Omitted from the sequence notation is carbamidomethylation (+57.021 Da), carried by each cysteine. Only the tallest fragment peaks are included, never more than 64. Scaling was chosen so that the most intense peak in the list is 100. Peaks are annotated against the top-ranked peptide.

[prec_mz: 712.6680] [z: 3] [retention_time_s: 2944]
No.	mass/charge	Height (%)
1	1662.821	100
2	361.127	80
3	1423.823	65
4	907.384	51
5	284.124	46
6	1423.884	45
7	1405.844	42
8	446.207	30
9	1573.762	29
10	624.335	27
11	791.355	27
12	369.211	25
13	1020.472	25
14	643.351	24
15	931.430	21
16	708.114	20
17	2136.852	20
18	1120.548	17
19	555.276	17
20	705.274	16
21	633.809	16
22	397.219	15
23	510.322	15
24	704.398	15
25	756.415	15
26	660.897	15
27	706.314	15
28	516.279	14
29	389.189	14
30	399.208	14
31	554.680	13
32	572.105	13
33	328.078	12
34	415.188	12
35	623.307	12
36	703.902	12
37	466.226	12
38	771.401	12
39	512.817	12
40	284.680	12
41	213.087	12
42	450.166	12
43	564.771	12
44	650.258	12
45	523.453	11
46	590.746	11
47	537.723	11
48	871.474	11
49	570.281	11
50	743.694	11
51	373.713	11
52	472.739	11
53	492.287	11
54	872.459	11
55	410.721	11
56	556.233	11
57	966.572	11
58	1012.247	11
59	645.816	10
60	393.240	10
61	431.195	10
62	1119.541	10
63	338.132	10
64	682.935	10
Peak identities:
907.384 y8
1020.472 y9 +I
1119.541 y10 +V
633.809 y11++ +F
1662.821 y15
Peptide: DMGGLPDALFVIDADHEHIA
Certainty: 85%
PTMs: none | Chemical formula: C94H142N24O31S | Intensity explained: 16% | Source protein: Small ribosomal subunit protein uS2 (rpsB, P0A7V2) | Location: 153-172 | Measured neutral mass: 2134.982 Da | Termini: one end was not made by the enzyme

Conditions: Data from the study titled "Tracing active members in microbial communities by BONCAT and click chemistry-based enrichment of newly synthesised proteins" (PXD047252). Organisms in this study: Saccharomyces cerevisiae and Escherichia coli str. K-12 substr. W3110. Sample details: extract: newly synthesised protein eluate (amino acid-blocked streptavidin beads). The digest was prepared with trypsin. The spectra were recorded on Bruker Daltonics timsTOF series.